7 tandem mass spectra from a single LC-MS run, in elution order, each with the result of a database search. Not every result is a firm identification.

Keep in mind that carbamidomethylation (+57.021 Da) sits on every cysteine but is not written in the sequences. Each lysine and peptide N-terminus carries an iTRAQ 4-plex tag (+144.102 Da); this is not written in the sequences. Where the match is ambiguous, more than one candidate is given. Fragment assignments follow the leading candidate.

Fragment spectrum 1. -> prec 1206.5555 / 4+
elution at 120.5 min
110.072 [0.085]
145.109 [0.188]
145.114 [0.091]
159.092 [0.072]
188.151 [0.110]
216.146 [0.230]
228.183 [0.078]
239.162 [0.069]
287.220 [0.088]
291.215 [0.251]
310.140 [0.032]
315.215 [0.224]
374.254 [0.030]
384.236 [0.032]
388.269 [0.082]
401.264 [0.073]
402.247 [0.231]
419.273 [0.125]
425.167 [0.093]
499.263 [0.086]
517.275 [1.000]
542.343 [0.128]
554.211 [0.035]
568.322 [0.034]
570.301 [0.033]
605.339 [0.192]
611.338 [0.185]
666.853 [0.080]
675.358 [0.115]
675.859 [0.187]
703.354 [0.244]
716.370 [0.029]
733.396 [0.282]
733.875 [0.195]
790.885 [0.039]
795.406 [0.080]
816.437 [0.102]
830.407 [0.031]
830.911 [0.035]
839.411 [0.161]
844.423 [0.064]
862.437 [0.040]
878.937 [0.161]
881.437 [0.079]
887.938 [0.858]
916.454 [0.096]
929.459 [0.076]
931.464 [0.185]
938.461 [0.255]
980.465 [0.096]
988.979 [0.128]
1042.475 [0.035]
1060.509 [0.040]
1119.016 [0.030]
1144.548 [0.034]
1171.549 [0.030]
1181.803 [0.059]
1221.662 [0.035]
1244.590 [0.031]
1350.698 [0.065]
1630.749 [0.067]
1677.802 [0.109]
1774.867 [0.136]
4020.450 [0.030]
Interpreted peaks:
291.215,y(1)
419.273,y(2)
605.339,y(4)
733.396,y(6)
862.437,y(7)
1221.662,y(9)
611.338,y(9)++
1350.698,y(10)
675.859,y(10)++
790.885,y(12)++
1677.802,y(13)
839.411,y(13)++
1774.867,y(14)
887.938,y(14)++
938.461,y(15)++
216.146,b(1)
315.215,b(2)
402.247,b(3)
517.275,b(4)
703.354,b(5)
816.437,b(6)
931.464,b(7)
1060.509,b(8)
795.406,b(11)++
988.979,b(15)++
401.264,y(2)-H2O
716.370,y(6)-NH3
844.423,y(7)-H2O
666.853,y(10)-H2O++
830.407,y(13)-H2O++
878.937,y(14)-H2O++
929.459,y(15)-H2O++
384.236,b(3)-H2O
499.263,b(4)-H2O
980.465,b(15)-NH3++
1144.548,b(18)-H3PO4++
1244.590,b(20)-H3PO4++
188.151,a(1)
287.220,a(2)
374.254,a(3)
675.358,a(5)
310.140,internal-PPD
425.167,internal-PPDD
554.211,internal-PPDDE
159.092,imm. W
145.109,whole tag
830.911,y(13)-H2O++ isotope
Plausible peptides:
- AVSDWIDEQEKGNSELS(ph)EAENMDTPPDDESKEGAGEQK via the M+2 peak (prob. 0.65)
- AVSDWIDEQEKGNSELS(ph)EAEN(deam)MDTPPDDESKEGAGEQK via the M+1 peak (prob. 0.20)
- AVSDWIDEQEKGNS(ph)ELSEAENMDTPPDDESKEGAGEQK via the M+2 peak (prob. 0.10)

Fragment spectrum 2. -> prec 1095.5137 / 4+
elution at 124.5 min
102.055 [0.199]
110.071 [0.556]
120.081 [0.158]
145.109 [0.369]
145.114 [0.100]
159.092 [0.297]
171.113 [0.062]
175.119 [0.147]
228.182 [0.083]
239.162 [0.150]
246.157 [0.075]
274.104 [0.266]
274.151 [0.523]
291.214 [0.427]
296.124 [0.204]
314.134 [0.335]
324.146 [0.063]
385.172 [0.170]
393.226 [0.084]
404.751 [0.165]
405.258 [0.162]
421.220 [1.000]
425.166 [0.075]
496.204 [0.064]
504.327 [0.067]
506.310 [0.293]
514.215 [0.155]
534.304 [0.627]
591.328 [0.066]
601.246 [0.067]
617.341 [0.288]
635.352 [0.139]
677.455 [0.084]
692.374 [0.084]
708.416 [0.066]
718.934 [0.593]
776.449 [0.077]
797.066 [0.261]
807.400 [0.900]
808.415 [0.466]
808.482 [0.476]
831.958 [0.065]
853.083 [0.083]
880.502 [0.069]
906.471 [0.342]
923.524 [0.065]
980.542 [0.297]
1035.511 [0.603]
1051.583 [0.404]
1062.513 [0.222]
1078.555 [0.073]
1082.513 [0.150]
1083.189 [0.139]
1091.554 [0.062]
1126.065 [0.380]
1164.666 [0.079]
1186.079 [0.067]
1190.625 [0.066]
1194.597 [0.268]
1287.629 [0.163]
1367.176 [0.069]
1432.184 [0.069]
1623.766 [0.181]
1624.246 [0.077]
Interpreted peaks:
291.214,y(1)
405.258,y(2)
677.455,y(3)
404.751,y(4)++
923.524,y(5)
980.542,y(6)
1051.583,y(7)
1164.666,y(8)
718.934,y(9)++
776.449,y(10)++
1091.554,y(15)++
274.151,b(1)
421.220,b(2)
534.304,b(3)
635.352,b(4)
692.374,b(5)
807.400,b(6)
906.471,b(7)
1035.511,b(8)
831.958,y(11)-H2O++
1126.065,y(16)-H3PO4++
1194.597,y(17)-H3PO4++
1287.629,y(18)-H3PO4++
617.341,b(4)-H2O
246.157,a(1)
393.226,a(2)
506.310,a(3)
274.104,internal-TGD
296.124,internal-PTD-H2O
314.134,internal-PTD
324.146,internal-WH
385.172,internal-PTDA
514.215,internal-PTDAE
601.246,internal-PTDAES
102.055,imm. E
110.071,imm. H
120.081,imm. F
159.092,imm. W
145.109,whole tag
Plausible peptides:
- EFITGDVEPTDAESAWHS(ph)ENEEEDKLAGDMKNK via the M+1 peak (prob. 0.95)

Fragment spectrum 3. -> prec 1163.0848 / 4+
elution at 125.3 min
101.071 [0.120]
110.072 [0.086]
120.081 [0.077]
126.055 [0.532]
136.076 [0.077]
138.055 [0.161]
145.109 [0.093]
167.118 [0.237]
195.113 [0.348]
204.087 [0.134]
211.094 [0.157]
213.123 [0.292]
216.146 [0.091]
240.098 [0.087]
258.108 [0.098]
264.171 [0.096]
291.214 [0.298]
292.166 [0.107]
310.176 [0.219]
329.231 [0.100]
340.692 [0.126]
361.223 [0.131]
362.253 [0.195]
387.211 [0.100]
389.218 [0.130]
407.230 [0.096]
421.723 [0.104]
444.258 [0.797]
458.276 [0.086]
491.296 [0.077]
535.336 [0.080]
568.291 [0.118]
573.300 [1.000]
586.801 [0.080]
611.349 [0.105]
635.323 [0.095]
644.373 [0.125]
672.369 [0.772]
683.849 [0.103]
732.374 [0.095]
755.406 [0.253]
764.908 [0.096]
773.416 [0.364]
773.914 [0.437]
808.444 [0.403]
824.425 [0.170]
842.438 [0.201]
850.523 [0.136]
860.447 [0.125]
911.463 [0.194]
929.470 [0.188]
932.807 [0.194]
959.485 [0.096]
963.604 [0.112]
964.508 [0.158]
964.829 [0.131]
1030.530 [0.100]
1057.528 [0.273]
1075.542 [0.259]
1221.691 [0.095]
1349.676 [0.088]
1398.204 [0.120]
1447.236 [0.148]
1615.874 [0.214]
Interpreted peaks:
291.214,y(1)
362.253,y(2)
491.296,y(3)
850.523,y(5)
963.604,y(6)
1221.691,y(8)
611.349,y(8)++
216.146,b(1)
329.231,b(2)
444.258,b(3)
573.300,b(4)
672.369,b(5)
773.416,b(6)
860.447,b(7)
1075.542,b(9)
1615.874,y(12)-H3PO4
808.444,y(12)-H3PO4++
1398.204,y(23)-H3PO4++
755.406,b(6)-H2O
842.438,b(7)-H2O
929.470,b(8)-H2O
1057.528,b(9)-H2O
1349.676,b(12)-NH3
644.373,a(5)
167.118,internal-PP-CO
195.113,internal-PP
240.098,internal-QE-H2O
258.108,internal-QE
292.166,internal-PPP
389.218,internal-PPPP
101.071,imm. Q
145.109,whole tag
Plausible peptides:
- ALDEVTSSQPPPPPPPPPPTQEAQETTPS(ph)LDEELSKEAK via the M+2 peak (prob. 0.90)

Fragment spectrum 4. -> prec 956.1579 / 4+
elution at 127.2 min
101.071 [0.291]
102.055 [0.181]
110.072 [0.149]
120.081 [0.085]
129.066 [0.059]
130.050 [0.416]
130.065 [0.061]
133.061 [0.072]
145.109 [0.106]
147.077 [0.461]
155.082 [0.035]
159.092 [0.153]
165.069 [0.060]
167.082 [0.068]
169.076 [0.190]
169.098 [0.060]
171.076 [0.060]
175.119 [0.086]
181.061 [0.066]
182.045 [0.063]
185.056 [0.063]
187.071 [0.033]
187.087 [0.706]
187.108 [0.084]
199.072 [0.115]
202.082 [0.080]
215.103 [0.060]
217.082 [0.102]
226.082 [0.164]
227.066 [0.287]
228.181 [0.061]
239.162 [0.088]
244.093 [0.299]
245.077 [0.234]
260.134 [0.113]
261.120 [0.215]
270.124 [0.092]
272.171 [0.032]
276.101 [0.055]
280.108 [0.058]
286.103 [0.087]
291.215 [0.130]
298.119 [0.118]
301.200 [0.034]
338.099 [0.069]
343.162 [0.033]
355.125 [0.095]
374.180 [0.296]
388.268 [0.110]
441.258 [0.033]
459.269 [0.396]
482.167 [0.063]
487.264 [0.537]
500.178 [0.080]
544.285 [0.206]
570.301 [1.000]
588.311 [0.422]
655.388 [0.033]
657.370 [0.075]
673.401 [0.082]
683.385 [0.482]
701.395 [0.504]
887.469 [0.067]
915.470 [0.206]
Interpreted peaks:
147.077,y(1)
261.120,y(2)
260.134,b(1)
374.180,b(2)
487.264,b(3)
588.311,b(4)
701.395,b(5)
887.469,b(6)
129.066,y(1)-H2O
130.050,y(1)-NH3
244.093,y(2)-NH3
570.301,b(4)-H2O
683.385,b(5)-H2O
459.269,a(3)
673.401,a(5)
187.071,internal-GE
187.108,internal-DV-CO
215.103,internal-DV
217.082,internal-ED-CO
227.066,internal-ED-H2O
245.077,internal-ED
343.162,internal-QDV
101.071,imm. Q
102.055,imm. E
159.092,imm. W
145.109,whole tag
Plausible peptides:
- DNLTLWT(ph)SDMQGDGEEQN(deam)KEALQDVEDENQ via the M+1 peak (prob. 0.25)
- DNLTLWT(ph)SDMQGDGEEQNKEALQDVEDENQ via the M+2 peak (prob. 0.15)
- DNLTLWT(ph)SDMQGDGEEQNKEALQDVEDEN(deam)Q via the M+1 peak (prob. 0.15)
- DNLTLWTS(ph)DMQGDGEEQNKEALQDVEDENQ via the M+2 peak (prob. 0.10)
- none of these (prob. 0.35)

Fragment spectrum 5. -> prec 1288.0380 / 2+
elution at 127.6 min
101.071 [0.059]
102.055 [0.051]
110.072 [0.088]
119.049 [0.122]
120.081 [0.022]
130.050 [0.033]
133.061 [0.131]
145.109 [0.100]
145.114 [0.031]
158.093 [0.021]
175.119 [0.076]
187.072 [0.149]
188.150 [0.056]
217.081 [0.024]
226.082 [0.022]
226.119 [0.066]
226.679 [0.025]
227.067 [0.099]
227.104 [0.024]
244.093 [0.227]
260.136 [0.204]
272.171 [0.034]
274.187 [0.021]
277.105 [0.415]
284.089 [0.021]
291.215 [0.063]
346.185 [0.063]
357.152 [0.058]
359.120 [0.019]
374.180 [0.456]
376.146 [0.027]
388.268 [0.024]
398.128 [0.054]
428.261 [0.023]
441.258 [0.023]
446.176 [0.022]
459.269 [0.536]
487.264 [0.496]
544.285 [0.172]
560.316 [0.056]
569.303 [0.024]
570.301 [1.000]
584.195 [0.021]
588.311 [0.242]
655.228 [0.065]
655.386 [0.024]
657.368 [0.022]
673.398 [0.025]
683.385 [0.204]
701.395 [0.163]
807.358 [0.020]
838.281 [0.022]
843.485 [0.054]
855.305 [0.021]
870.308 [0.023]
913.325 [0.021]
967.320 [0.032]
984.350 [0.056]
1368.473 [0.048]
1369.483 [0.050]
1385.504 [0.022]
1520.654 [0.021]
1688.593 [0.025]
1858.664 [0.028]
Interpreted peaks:
133.061,y(1)
284.089,y(2)
398.128,y(4)
584.195,y(6)
655.228,y(7)
855.305,y(9)
984.350,y(10)
1385.504,y(14)
260.136,b(1)
374.180,b(2)
487.264,b(3)
588.311,b(4)
701.395,b(5)
838.281,y(9)-NH3
967.320,y(10)-NH3
1368.473,y(14)-NH3
357.152,b(2)-NH3
570.301,b(4)-H2O
683.385,b(5)-H2O
346.185,a(2)
459.269,a(3)
560.316,a(4)
673.398,a(5)
187.072,internal-GE
217.081,internal-DT
226.082,internal-GEG-H2O
244.093,internal-GEG
101.071,imm. Q
102.055,imm. E
145.109,whole tag
1369.483,y(14)-NH3 isotope
Plausible peptides:
- DNLTLWTSDTQGDEAEAGEGGEN + a sodium ion in place of a proton (+21.982 Da) (site open) (prob. 0.90)

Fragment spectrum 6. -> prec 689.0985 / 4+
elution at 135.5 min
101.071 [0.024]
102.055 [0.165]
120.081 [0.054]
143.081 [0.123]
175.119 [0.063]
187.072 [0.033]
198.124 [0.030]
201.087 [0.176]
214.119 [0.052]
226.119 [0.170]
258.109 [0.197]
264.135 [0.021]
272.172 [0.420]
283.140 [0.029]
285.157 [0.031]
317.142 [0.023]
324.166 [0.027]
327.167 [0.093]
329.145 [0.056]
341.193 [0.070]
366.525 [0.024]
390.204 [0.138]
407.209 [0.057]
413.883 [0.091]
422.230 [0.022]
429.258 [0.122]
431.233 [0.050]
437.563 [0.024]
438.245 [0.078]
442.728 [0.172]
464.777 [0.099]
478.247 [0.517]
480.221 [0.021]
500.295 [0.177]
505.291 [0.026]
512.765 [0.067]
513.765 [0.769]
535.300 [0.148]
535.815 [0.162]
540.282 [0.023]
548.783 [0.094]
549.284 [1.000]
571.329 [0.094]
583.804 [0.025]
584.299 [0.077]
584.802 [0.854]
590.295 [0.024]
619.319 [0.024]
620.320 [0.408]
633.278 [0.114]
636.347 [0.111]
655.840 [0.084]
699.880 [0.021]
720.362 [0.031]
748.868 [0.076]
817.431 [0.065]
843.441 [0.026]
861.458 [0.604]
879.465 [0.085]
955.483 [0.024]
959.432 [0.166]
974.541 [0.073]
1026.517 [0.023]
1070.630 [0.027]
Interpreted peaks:
175.119,y(1)
272.172,y(2)
633.278,y(5)
317.142,y(5)++
959.432,y(8)
480.221,y(8)++
407.209,b(5)++
442.728,b(6)++
955.483,b(7)
478.247,b(7)++
1026.517,b(8)
513.765,b(8)++
549.284,b(9)++
584.802,b(10)++
620.320,b(11)++
655.840,b(12)++
720.362,b(13)++
748.868,b(14)++
341.193,y(3)-H3PO4
438.245,y(4)-H3PO4
535.300,y(5)-H3PO4
636.347,y(6)-H3PO4
861.458,y(8)-H3PO4
431.233,y(8)-H3PO4++
974.541,y(9)-H3PO4
327.167,b(3)-H2O++
429.258,b(7)-H3PO4++
464.777,b(8)-H3PO4++
500.295,b(9)-H3PO4++
540.282,b(9)-H2O++
1070.630,b(10)-H3PO4
535.815,b(10)-H3PO4++
571.329,b(11)-H3PO4++
699.880,b(14)-H3PO4++
143.081,internal-AA
187.072,internal-EG
198.124,internal-PQ-CO
201.087,internal-AE
214.119,internal-AAA
226.119,internal-PQ
258.109,internal-AEG
285.157,internal-AAAA
329.145,internal-AAEG
101.071,imm. Q
102.055,imm. E
Plausible peptides:
- KS(ph)SAAAAAAAAAEGALLPQTPPS(ph)PR via the M+1 peak (prob. 0.55)
- KSS(ph)AAAAAAAAAEGALLPQTPPS(ph)PR via the M+1 peak (prob. 0.45)
The fragments leave the site open.

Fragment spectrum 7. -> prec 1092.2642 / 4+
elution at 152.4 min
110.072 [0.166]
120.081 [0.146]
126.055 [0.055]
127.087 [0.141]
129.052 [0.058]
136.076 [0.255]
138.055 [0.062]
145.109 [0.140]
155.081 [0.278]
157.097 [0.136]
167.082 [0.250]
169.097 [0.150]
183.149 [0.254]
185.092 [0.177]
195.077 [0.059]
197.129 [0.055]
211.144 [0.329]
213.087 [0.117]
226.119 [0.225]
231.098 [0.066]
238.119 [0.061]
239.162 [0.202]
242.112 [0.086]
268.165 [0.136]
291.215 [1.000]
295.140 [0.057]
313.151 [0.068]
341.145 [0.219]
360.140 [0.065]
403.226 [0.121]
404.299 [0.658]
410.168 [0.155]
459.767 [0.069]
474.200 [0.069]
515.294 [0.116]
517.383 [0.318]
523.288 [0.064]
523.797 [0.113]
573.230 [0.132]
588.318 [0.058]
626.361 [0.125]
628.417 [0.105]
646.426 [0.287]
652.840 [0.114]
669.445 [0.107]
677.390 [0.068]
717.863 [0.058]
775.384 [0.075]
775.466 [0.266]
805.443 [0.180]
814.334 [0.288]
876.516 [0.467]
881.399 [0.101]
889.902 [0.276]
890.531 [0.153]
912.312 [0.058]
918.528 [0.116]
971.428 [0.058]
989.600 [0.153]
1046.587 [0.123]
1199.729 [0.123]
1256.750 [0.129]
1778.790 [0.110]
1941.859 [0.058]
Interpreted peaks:
291.215,y(1)
404.299,y(2)
517.383,y(3)
646.426,y(4)
775.466,y(5)
876.516,y(6)
989.600,y(7)
1199.729,y(9)
1256.750,y(10)
677.390,b(4)
805.443,b(5)
403.226,b(5)++
918.528,b(6)
459.767,b(6)++
1046.587,b(7)
523.797,b(7)++
588.318,b(8)++
652.840,b(9)++
1778.790,b(13)
889.902,b(13)++
1941.859,b(14)
971.428,b(14)++
628.417,y(4)-H2O
890.531,a(6)
127.087,internal-PG-CO
155.081,internal-PG
157.097,internal-PS-CO
167.082,internal-PS-H2O
183.149,internal-PL-CO
185.092,internal-PS
211.144,internal-PL
213.087,internal-DP
226.119,internal-PQ
231.098,internal-TE
242.112,internal-PGS
268.165,internal-GPL
313.151,internal-PSAG
341.145,internal-PQD
360.140,internal-TEE
523.288,internal-PSAGPL
120.081,imm. F
136.076,imm. Y
145.109,whole tag
Plausible peptides:
- RTFQQIQEEEDDDYPGSYS(ph)PQDPSAGPLLTEELIK via the M+2 peak (prob. 0.65)
- RTFQQIQEEEDDDYPGS(ph)YSPQDPSAGPLLTEELIK via the M+2 peak (prob. 0.15)
- RTFQQIQEEEDDDYPGSYSPQDPS(ph)AGPLLTEELIK via the M+2 peak (prob. 0.15)
The fragments leave the site open.

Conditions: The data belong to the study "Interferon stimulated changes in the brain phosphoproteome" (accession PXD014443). The sample derives from Mus musculus. Experimental condition: material: primary astrocytes; extract: singly phosphorylated peptides; fraction: 2. The peptides result from digestion with trypsin. Instrument used: Q Exactive.